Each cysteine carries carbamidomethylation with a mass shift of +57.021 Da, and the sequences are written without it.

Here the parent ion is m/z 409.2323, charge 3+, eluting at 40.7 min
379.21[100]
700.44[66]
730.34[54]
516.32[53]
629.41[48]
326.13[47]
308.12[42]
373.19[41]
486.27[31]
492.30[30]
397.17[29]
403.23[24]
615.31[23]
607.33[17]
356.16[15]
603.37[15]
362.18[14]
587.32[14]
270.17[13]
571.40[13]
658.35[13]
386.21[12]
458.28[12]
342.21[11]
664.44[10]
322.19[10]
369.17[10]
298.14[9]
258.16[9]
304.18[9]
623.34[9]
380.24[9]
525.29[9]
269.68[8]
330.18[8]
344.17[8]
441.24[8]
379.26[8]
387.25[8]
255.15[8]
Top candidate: SIGMHALLLDR (confidence 90%)
PTMs: none
Chemical formula: C53H92N16O15S
Precursor error: +8.3 ppm
Matched intensity: 34%
Species: Hordeum vulgare
Precursor neutral mass: 1224.675 Da
Order taken from the database: S1-H5, L9-R11
Annotation:
322.19	int. HAL
326.13	int. GMH
342.21	y6-NH3^2
386.21	y3-NH3
397.17	int. GMHA
403.23	y3
516.32	y4
629.41	y5
700.44	y6

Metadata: Sample from Hordeum vulgare. The study characterises the proteome of barley mitotic metaphase chromosomes purified by flow cytometric sorting, testing several nuclease-assisted protein extraction and peptide fractionation protocols. Enrichment of chromosomal proteins was assessed against the original root-tip homogenate and the chromosome-depleted fraction. Sample conditions: strain: Morex. Proteins were subjected to digestion with trypsin. Acquisition was done on maXis.